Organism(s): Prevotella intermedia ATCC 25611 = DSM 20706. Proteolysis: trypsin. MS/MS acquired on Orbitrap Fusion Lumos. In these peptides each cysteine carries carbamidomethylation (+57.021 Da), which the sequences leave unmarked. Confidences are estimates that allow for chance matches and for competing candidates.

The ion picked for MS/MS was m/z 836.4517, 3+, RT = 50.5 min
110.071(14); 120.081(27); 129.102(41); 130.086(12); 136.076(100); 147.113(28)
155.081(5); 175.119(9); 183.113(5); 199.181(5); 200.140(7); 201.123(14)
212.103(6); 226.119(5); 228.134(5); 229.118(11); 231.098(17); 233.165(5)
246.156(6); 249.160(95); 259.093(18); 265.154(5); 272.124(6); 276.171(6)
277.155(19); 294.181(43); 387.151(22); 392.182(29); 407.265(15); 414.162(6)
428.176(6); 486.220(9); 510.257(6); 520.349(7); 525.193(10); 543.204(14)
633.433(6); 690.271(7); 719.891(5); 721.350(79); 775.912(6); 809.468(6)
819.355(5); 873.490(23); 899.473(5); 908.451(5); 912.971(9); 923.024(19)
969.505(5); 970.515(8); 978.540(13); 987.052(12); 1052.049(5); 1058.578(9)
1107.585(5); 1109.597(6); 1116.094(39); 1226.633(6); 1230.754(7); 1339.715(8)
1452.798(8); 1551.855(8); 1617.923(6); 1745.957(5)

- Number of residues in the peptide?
  20 residues.

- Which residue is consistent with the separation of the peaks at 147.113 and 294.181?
  The gap equals 147.068 and corresponds to phenylalanine (F), which has a residue mass of 147.068.

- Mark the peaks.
  Imm-Y = 136.076 | a2 = 249.160 | y2 = 294.181 | y1-H2O = 129.102 | y18^2+ = 1116.094 | b3 = 392.182 | y1 = 147.113 | Imm-F = 120.081 | y14^2+ = 873.490 | int(DE[Methyl]Q) = 387.151 | b2 = 277.155 | y15^2+ = 923.024 | int(DE[Methyl]) = 259.093 | int(DE[Methyl]-CO) = 231.098 | y3 = 407.265 | int(ID-CO) = 201.123 | y16-NH3^2+ = 978.540 | y16^2+ = 987.052 | y1-NH3 = 130.086 | int(ID) = 229.118 | int(DE[Methyl]QV) = 486.220 | y17^2+ = 1058.578 | y4 = 520.349 | y10 = 1230.754 | int(QV-CO) = 200.140 | y5 = 633.433 | int(E[Methyl]Q) = 272.124 | y2-H2O = 276.171 | int(QV) = 228.134 | b18^2+ = 1107.585

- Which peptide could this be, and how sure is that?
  {"YIDE[Methyl]QVEEEKNVRDILLLFK": "strong, 90%"}

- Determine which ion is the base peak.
  The peak at m/z 136.076 is Imm-Y: the immonium ion of tyrosine.

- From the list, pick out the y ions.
  y1, y2, y3, y4, y5, y10, y14, y15, y16, y17 and y18.

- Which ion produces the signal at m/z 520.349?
  m/z 520.349 corresponds to y4, i.e. the last 4 residues (LLFK), charge 1+.

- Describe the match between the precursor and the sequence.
  m/z (calc) = 836.4512; error = +0.5 ppm.